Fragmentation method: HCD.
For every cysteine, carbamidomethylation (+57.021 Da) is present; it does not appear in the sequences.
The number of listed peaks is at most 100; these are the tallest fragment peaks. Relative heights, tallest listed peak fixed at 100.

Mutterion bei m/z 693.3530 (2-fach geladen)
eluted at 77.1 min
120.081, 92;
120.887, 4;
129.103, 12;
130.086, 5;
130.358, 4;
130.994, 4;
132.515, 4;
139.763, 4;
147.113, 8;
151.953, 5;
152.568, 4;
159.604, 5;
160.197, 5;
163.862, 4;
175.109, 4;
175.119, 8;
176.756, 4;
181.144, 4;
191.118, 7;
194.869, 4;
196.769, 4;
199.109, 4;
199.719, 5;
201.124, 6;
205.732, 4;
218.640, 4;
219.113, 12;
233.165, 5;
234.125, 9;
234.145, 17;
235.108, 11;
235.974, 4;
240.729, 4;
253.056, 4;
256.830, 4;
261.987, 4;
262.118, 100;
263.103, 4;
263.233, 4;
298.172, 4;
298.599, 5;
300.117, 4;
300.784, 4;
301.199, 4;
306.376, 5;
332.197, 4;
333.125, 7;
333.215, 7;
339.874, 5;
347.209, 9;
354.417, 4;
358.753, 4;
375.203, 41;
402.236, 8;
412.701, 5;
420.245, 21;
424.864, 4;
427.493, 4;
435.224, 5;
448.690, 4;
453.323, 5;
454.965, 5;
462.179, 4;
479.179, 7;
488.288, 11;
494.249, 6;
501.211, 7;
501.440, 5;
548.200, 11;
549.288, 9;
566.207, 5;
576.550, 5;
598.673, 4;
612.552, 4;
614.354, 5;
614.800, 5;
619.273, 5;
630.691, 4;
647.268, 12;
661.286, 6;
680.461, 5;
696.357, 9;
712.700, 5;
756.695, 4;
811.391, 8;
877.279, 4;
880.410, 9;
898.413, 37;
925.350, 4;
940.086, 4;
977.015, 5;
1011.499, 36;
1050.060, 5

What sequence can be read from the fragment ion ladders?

The precursor has m/z 693.3530 and charge 2+, which gives a neutral mass of 1384.691 Da.

y ladder (C-terminus first), start = water + proton (19.018):
y1 147.113: +128.095 = K
y2 234.145: +87.032 = S
y3 333.215: +99.070 = V
y4 420.245: +87.030 = S
y5 549.288: +129.043 = E
y6 696.357: +147.069 = F
y7 811.391: +115.034 = D
y8 898.413: +87.022 = S
y9 1011.499: +113.086 = L/I
Delta mass, final y ion to intact peptide (MH+): 374.20 = an open gap

b series (read from the N-terminus; start 1.007, a proton):
b2 262.118: +261.111 = tentatively F + N, order unknown
b3 375.203: +113.085 = L/I
b4 488.288: +113.085 = L/I

Sequence with mass gaps: <261.111>LLSDFESVSK. Any L could be I.

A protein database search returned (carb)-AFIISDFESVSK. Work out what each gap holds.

Gap 261.111 -> (carb)-AF (261.111)
Total: 1384.687 Da calculated, 1384.691 Da from the precursor.

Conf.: 99%
Ion assignments: Imm-F 120.08, y1-18 129.10, y1-17 130.09, y1 147.11, int IS 201.12, a2 234.13, y2 234.15, int DF-28 235.11, b2 262.12, int DF 263.10, y3 333.22, a3 347.21, b3 375.20, y4-18 402.24, y4 420.25, int SDFE 479.18, b4 488.29, y5 549.29, y6 696.36, y7 811.39, y8-18 880.41, y8 898.41, y9 1011.50